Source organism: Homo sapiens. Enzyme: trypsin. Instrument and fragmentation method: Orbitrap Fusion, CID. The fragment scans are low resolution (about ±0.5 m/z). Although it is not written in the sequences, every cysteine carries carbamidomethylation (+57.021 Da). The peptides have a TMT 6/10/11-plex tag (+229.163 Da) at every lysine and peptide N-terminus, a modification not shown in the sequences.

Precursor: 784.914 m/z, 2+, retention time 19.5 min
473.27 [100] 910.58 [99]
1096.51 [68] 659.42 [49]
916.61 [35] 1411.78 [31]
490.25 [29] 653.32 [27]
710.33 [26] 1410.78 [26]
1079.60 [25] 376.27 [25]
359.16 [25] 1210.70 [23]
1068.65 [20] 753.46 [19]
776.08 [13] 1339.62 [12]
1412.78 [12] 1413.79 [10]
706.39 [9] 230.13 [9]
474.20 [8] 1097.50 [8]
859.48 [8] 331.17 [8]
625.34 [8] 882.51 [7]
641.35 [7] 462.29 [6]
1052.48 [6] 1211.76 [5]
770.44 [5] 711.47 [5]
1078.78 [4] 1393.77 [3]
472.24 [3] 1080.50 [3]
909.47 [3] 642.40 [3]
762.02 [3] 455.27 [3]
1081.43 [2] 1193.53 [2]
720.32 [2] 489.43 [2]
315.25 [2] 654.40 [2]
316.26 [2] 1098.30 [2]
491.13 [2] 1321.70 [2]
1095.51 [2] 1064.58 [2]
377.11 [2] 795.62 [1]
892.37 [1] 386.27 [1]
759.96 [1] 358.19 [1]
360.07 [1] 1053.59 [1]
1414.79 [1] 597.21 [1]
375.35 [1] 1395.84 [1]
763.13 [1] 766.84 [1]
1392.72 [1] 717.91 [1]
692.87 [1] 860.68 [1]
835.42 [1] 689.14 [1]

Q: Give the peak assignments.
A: y1 at 376.27; y2 at 473.27; y3 at 659.42; y5 at 859.48; y6 at 916.61; y7 at 1079.60; y8 at 1210.70; b1 at 359.16; b2 at 490.25; b3 at 653.32; b4 at 710.33; b6 at 910.58; b7 at 1096.51; b8 at 1193.53; y2-H2O at 455.27; y3-H2O at 641.35; y4-H2O at 770.44; b2-H2O at 472.24; a1 at 331.17; a2 at 462.29; a3 at 625.34; a5 at 753.46; a6 at 882.51; p-H2O(2+) at 776.08; b1 isotope at 360.07; y1 isotope at 377.11; y2 isotope at 474.20; b2 isotope at 491.13; b3 isotope at 654.40; b4 isotope at 711.47; y5 isotope at 860.68; y7 isotope at 1080.50; b7 isotope at 1097.50; y8 isotope at 1211.76

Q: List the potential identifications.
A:
* EMYGAEWPK 0.99

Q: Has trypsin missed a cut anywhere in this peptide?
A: No site was missed.